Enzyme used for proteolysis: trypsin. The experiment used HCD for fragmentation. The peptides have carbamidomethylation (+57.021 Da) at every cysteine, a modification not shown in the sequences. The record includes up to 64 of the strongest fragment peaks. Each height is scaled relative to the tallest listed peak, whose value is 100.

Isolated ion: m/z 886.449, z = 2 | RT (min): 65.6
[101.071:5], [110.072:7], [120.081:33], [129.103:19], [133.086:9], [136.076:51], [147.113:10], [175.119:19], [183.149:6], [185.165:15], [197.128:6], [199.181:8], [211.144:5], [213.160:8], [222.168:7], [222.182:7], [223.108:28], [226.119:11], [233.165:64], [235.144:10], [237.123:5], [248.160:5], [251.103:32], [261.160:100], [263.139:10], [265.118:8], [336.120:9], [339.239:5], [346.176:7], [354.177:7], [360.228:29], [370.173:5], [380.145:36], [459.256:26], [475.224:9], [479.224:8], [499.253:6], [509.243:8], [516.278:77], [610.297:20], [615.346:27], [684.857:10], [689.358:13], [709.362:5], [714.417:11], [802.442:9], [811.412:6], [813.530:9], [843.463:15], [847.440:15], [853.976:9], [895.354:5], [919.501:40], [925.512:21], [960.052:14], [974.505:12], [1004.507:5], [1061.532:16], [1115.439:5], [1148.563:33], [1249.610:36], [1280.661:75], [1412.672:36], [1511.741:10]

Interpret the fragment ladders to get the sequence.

A neutral mass of 1770.883 Da follows from the precursor at m/z 886.449 with charge 2+.

y series from the C-terminal end, starting value H2O + H+ (19.018):
y1 147.113: +128.095 = K
y2 248.160: +101.047 = T
y4 459.256: +211.096 = perhaps N + P (order unknown)
y5 516.278: +57.022 = G
y6 615.346: +99.068 = V
y7 714.417: +99.071 = V
y8 843.463: +129.046 = E
y9 974.505: +131.042 = M
y10 1061.532: +87.027 = S
y11 1148.563: +87.031 = S
y12 1249.610: +101.047 = T
y13 1412.672: +163.062 = Y
y14 1511.741: +99.069 = V
Whole peptide (MH+) minus the last y ion: 260.15 = perhaps F + L/I (order unknown)

Beginning at a proton (1.007), read the b ions from the N-terminus:
b2 261.160: +260.153 = perhaps F + L/I (order unknown)
b3 360.228: +99.068 = V

Result: [260.153 Da]VYTSSMEVVG[211.096 Da]TK, incomplete where a mass is shown.

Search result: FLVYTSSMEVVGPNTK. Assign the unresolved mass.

- FL: calculated 260.152, observed 260.153
- PN: calculated 211.096, observed 211.096
Total: 1770.886 Da calculated, 1770.883 Da from the precursor.

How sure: 0.99
Interpreted peaks: 147.113 y1; 248.160 y2; 459.256 y4; 516.278 y5; 615.346 y6; 714.417 y7; 843.463 y8; 974.505 y9; 1061.532 y10; 1148.563 y11; 1249.610 y12; 1412.672 y13; 1511.741 y14; 261.160 b2; 360.228 b3; 129.103 y1-H2O; 499.253 y5-NH3; 233.165 a2; 185.165 LV-CO internal; 213.160 LV internal; 235.144 VY-CO internal; 237.123 YT-CO internal; 263.139 VY internal; 265.118 YT internal; 370.173 GPNT internal; 120.081 immonium F; 136.076 immonium Y